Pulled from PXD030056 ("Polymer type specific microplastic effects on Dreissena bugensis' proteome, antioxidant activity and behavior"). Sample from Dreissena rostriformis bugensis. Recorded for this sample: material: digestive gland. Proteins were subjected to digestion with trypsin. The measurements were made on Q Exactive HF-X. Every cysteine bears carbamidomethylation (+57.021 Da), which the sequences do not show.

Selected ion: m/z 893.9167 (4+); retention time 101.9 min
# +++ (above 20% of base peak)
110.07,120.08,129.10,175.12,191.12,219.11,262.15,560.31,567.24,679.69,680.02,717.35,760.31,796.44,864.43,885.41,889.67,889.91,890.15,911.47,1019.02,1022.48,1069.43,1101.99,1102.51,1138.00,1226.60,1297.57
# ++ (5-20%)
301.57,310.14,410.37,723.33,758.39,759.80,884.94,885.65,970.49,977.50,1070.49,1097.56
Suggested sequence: QQHGHDESYHSTEPPDIVAFAESVDHVSQVAR, good
Molecular formula: C153H226N46O54
Monoisotopic mass: 3571.6353 Da
Mass error: +0.7 ppm
Intensity explained: 53%
Cleavages seen: 9 of 31
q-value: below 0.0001
Protein: Probable D-lactate dehydrogenase, mitochondrial (DPMN_171111, A0A9D4IDV7)
Position in protein: 38-69
Precursor neutral mass: 3571.638 Da
Fragment assignments: {"1019.02": "y(19)++", "191.12": "internal AF-CO", "120.08": "Imm-F", "889.67": "prec-NH3++++", "680.02": "y(19)+++ isotope", "110.07": "Imm-H", "560.31": "y(5)", "796.44": "y(7)", "219.11": "internal AF", "911.47": "y(8)", "760.31": "b(13)-NH3++", "175.12": "y(1)", "1226.60": "y(11)", "679.69": "y(19)+++", "758.39": "y(14)++", "759.80": "b(13)-H2O++", "1097.56": "y(10)", "970.49": "y(18)++", "310.14": "internal PPD"}